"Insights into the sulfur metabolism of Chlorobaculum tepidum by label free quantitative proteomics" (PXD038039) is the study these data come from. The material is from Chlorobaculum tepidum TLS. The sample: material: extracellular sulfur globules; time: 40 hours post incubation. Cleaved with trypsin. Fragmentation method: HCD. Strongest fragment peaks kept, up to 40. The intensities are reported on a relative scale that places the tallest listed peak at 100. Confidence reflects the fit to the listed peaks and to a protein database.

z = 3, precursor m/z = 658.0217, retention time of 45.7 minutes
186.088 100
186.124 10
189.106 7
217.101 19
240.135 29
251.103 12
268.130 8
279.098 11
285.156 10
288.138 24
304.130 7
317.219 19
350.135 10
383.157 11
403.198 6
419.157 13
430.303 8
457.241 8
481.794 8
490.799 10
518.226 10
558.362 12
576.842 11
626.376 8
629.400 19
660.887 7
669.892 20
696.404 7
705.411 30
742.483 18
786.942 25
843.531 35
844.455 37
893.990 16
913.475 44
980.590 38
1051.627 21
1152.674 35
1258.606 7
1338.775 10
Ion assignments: y(3) at 317.219, y(4) at 430.303, y(6) at 558.362, y(7) at 629.400, y(8) at 742.483, y(9) at 843.531, y(10) at 980.590, y(10)++ at 490.799, y(11) at 1051.627, y(12) at 1152.674, y(12)++ at 576.842, y(13)++ at 626.376, y(14) at 1338.775, y(14)++ at 669.892, y(15)++ at 705.411, y(16)++ at 786.942, y(17)++ at 844.455, y(18)++ at 893.990, b(2) at 186.088, b(3) at 285.156, b(19)++ at 913.475, y(10)-H2O++ at 481.794, y(14)-H2O++ at 660.887, y(15)-H2O++ at 696.404, b(3)-NH3 at 268.130, b(4)-NH3 at 383.157, int(DY-CO) at 251.103, int(DY) at 279.098, int(DYA) at 350.135
Peptide: ANVDYASVTAHTIAGAIGIK
Certainty: 99%
Formula: C87H142N24O28; Precursor mass error: +0.4 ppm; Order not shown by the fragments: A1-N2, G15-A16, G18-I19